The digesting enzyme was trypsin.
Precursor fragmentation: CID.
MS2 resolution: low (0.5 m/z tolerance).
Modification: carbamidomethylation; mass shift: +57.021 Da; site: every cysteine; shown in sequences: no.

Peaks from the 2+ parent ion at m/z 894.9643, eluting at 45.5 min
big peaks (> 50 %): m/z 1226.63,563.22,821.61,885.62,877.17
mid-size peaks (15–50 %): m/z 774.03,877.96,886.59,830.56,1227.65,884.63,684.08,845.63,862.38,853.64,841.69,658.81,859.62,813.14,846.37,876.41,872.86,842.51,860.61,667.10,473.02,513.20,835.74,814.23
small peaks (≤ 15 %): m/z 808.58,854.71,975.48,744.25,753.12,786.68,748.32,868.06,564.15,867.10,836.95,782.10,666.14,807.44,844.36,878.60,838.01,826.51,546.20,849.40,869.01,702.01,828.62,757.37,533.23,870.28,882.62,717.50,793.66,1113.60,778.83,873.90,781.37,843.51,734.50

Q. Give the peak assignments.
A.
y4	473.02
y6 +QR	757.37
y10	1113.60
y11 +I	1226.63
b4	563.22
b7 +ISV	862.38
b8 +L	975.48
b14++	821.61
b4-NH3	546.20
b7-H2O	844.36
precursor-H2O++	885.62
b4 iso1	564.15
y11 iso1	1227.65

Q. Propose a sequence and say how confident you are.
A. {"RYQDISVLGQRPVEE": "near certain, 99%"}